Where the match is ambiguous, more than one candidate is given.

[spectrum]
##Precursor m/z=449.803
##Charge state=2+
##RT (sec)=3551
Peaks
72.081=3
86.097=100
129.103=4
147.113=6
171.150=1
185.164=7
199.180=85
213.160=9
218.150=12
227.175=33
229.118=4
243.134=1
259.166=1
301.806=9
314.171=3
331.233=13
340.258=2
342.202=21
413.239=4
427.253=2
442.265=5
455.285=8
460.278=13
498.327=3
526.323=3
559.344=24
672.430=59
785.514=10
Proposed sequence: LLLVELAK [0.99]
Modified residues: none
Formula: C43H79N9O11
Backbone bonds with an ion: 7 of 7
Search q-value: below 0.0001
Protein match: N-acetyltransferase domain-containing protein (SMACR_07295, A0A8S8ZPX4)
Location: 127-134
Observed mass: 897.591 Da
Residues whose order the peaks leave open: none
Fragment matches: imm L/I (86.097) | a2 (199.180) | y6 (672.430) | b2 (227.175) | y5 (559.344) | internal LVE (342.202) | y4 (460.278) | y3 (331.233) | y2 (218.150) | y7 (785.514) | internal LV (213.160) | internal LLVE (455.285) | internal LV-CO (185.164) | y1 (147.113) | y4-H2O (442.265) | internal VELA (413.239) | internal VE (229.118) | y1-H2O (129.103) | imm V (72.081) | internal ELA (314.171) | b3 (340.258) | internal EL (243.134)

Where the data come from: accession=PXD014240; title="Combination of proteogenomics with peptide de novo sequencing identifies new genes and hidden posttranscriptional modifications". organism=Sordaria macrospora. Proteolysis: trypsin.